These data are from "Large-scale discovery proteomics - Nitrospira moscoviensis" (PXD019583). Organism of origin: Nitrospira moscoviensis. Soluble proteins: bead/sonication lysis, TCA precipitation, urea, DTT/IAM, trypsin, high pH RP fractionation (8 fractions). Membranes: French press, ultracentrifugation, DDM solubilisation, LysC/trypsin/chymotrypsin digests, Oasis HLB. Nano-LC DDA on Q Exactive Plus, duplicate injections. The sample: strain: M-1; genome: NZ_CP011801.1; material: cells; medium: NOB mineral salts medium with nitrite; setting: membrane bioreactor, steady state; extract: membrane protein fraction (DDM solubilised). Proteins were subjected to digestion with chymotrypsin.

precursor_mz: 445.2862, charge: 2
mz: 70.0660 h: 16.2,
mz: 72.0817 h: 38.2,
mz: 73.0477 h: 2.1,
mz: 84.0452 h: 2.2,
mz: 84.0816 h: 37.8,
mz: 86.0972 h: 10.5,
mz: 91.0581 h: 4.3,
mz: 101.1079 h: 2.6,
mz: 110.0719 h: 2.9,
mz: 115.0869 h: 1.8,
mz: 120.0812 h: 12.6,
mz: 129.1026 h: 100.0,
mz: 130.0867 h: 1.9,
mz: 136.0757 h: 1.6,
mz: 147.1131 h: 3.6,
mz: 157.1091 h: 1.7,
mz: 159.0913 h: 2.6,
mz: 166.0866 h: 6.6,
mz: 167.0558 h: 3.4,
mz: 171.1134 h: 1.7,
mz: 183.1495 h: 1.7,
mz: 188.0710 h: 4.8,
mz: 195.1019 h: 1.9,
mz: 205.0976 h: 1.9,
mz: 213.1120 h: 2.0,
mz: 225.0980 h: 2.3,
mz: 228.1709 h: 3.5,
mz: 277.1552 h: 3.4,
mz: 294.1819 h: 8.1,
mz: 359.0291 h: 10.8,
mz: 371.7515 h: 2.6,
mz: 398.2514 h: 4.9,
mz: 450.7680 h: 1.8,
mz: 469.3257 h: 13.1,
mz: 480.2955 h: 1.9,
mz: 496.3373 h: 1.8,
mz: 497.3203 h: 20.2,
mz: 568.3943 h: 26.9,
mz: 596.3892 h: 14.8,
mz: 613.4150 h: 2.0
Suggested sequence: RIAGVVKF (confident)
Monoisotopic mass: 888.5545 Da
Explained intensity: 52%
Backbone bonds with an ion: 4 of 7
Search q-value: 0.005
Protein: Large ribosomal subunit protein bL27 (rpmA, A0A0K2G8Y6)
Species: Nitrospira moscoviensis
Cleavage: one end was not made by the enzyme
Order taken from the database: R1-G4
Fragment matches: 166.0866 [y1] | 294.1819 [y2] | 398.2514 [b4] | 497.3203 [b5] | 596.3892 [b6] | 277.1552 [y2-NH3] | 480.2955 [b5-NH3] | 469.3257 [a5] | 568.3943 [a6] | 72.0817 [immonium V] | 84.0816 [immonium K-NH3] | 86.0972 [immonium L/I] | 101.1079 [immonium K] | 120.0812 [immonium F]